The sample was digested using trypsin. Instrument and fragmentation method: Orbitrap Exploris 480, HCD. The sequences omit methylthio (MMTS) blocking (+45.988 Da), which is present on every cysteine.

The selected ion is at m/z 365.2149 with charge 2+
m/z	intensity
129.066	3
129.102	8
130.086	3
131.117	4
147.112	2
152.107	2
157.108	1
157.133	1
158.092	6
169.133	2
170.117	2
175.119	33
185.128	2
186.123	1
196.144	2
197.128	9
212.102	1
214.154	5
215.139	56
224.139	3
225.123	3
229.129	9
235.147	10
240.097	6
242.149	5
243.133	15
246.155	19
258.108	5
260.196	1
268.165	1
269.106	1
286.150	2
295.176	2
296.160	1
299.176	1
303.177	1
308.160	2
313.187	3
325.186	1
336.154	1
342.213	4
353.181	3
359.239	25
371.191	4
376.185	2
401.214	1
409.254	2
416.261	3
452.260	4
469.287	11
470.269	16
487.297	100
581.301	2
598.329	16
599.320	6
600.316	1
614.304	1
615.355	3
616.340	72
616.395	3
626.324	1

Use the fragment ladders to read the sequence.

Converting the precursor at m/z 365.2149 (2+) to neutral mass gives 728.415 Da.

With water plus a proton (19.018) as the starting point, the y ladder from the C-terminus reads:
y1 175.119: +156.101 = R
y2 246.155: +71.036 = A
y3 359.239: +113.084 = L/I
y 487.297: +128.058 = maybe Q, or A + G; order not shown
y 616.340: +129.043 = E
End of the y ladder to MH+: 113.08 = L/I

The b ladder begins at 1.007 (a proton) and is read from the N-terminus:
b2 243.133: +242.126 = maybe E + L/I, or K + N; order not shown
b 371.191: +128.058 = maybe Q, or A + G; order not shown
What is left from the last b ion to MH+ less water: 340.22 = an unassigned stretch

Sequence with mass gaps: LE[gap 128.058]LAR. L = Leu or Ile.

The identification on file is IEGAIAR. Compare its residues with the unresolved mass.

GA accounts for the 128.058 gap (calc. 128.059).
Its calculated mass is 728.418 Da, and the precursor gives 728.415.

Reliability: secure, 98%
Explained peaks: internal GA 129.066; y1-H2O 157.108; internal AI-CO 157.133; y1-NH3 158.092; y1 175.119; internal AI 185.128; a2 215.139; b2-H2O 225.123; y2-NH3 229.129; internal EGA-H2O 240.097; internal GAI 242.149; b2 243.133; y2 246.155; internal EGA 258.108; internal GAIA 313.187; y3-NH3 342.213; b4-H2O 353.181; y3 359.239; b4 371.191; y5-NH3 470.269; y5 487.297; y6-H2O 598.329; y6 616.340